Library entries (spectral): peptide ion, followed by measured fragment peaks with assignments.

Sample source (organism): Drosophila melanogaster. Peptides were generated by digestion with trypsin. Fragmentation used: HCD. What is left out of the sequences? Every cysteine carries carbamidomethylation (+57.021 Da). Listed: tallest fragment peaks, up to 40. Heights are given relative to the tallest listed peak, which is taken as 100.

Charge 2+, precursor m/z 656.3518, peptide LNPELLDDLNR
110.072(38)
120.082(34)
129.103(46)
130.066(19)
130.087(16)
136.076(34)
147.113(19)
175.120(37) y1
183.114(27)
199.109(40)
200.140(16) a2
201.124(19)
204.136(19)
209.105(36)
211.109(19) b2-NH3
215.140(18)
227.104(72)
228.135(29) b2
274.120(38)
303.405(45)
308.173(18)
340.188(37) int PEL
387.153(16)
401.216(21)
402.249(26) y3
517.277(31) y4
542.789(23) y9++
543.290(29) y9++ 13C
564.279(16)
571.339(29)
596.355(25)
632.302(57) y5
677.365(18)
740.338(19)
745.388(54) y6
792.392(29)
858.473(100) y7
987.517(33) y8
1012.480(43)
1084.568(83) y9
Match probability: 99%